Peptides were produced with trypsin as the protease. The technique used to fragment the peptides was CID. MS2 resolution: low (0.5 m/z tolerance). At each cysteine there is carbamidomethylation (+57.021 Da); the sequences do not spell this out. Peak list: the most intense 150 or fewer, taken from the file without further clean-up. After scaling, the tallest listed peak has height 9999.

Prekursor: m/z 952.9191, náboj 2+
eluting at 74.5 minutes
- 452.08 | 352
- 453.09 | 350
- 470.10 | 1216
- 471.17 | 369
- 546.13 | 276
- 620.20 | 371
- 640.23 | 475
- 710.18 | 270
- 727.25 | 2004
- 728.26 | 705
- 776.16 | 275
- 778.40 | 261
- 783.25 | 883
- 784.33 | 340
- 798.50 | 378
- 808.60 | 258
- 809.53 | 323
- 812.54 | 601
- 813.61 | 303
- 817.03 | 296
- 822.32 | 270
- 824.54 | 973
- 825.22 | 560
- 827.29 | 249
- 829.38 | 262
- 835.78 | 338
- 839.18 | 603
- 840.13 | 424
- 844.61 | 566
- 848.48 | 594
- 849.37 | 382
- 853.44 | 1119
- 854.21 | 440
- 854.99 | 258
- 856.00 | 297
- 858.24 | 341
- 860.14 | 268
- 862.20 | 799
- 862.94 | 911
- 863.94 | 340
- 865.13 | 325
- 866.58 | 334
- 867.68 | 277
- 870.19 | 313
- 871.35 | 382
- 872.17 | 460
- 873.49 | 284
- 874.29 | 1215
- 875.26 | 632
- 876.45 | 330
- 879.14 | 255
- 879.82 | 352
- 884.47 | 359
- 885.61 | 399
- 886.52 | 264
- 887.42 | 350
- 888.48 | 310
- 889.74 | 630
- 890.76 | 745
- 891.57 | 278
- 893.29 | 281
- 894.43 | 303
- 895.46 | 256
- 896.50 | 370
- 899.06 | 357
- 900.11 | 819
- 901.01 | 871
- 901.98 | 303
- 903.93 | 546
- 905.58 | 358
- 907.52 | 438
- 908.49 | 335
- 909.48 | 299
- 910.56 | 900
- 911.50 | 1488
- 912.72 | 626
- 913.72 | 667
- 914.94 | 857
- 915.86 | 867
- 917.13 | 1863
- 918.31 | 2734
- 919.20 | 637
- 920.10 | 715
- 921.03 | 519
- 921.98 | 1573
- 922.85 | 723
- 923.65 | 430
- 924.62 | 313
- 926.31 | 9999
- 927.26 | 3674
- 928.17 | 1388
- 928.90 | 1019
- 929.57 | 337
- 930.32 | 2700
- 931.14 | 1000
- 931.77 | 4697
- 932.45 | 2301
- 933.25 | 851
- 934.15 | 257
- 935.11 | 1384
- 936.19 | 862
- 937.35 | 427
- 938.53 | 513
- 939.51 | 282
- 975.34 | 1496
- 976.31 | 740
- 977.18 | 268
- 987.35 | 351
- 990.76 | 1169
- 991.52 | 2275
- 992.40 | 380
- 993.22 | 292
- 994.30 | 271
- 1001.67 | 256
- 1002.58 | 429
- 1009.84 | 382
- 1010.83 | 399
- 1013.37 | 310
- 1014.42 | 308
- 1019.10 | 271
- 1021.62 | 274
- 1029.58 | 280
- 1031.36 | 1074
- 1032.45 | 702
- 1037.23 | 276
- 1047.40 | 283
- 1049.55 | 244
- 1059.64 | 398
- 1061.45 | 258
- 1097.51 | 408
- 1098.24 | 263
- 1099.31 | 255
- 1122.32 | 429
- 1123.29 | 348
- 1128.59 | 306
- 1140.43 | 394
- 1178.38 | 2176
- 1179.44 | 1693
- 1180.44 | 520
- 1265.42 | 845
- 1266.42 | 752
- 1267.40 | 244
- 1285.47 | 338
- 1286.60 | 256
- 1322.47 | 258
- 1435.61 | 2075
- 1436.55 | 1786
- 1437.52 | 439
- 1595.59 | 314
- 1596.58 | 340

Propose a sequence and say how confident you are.
- SFDNRYFTFSGICQY, probability 99%

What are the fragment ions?
470.10 y3 | 640.23 y5 | 727.25 y6 | 874.29 y7 | 975.34 y8 | 1122.32 y9 | 1285.47 y10 | 620.20 b5 | 783.25 b6 | 930.32 b7 | 1031.36 b8 | 1178.38 b9 | 1265.42 b10 | 1322.47 b11 | 1435.61 b12 | 1595.59 b13 | 452.08 y3-H2O | 710.18 y6-NH3 | 1013.37 b8-H2O | 471.17 y3 isotope | 728.26 y6 isotope | 784.33 b6 isotope | 875.26 y7 isotope | 931.14 b7 isotope | 976.31 y8 isotope | 1032.45 b8 isotope | 1123.29 y9 isotope | 1179.44 b9 isotope | 1266.42 b10 isotope | 1286.60 y10 isotope | 1436.55 b12 isotope | 1596.58 b13 isotope

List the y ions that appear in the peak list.
y3, y5, y6, y7, y8, y9 and y10.

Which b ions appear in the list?
b5, b6, b7, b8, b9, b10, b11, b12 and b13.

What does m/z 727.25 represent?
The m/z 727.25 peak is y6, meaning the last 6 residues (SGICQY), charge 1+.